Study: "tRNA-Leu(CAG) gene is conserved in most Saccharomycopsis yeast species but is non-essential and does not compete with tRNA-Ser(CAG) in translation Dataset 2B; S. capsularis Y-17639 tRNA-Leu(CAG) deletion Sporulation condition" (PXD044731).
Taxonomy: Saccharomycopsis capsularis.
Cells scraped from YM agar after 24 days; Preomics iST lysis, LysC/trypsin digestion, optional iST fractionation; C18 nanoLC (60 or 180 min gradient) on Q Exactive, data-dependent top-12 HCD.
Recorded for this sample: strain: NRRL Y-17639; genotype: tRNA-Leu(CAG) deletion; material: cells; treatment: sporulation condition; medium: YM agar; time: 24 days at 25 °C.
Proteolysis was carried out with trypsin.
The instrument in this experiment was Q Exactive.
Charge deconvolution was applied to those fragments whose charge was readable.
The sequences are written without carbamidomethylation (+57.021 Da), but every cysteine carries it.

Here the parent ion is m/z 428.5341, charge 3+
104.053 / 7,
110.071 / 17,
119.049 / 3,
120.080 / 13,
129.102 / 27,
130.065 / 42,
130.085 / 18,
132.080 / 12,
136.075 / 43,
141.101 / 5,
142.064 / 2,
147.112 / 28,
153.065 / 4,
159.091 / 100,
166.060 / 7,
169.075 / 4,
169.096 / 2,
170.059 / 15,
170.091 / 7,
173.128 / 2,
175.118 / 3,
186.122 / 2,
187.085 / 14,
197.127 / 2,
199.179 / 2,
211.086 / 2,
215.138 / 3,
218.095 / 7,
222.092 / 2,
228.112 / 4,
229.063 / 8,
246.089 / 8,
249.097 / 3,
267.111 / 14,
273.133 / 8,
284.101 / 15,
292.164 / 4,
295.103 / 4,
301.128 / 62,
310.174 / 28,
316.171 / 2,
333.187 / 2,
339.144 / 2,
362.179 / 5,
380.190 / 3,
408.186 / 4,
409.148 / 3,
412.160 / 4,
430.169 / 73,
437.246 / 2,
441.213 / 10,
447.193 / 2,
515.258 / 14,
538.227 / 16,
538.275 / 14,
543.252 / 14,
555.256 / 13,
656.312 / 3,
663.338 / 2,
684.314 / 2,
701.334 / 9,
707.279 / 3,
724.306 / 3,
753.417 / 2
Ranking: unidentified
Measured neutral mass: 1282.580 Da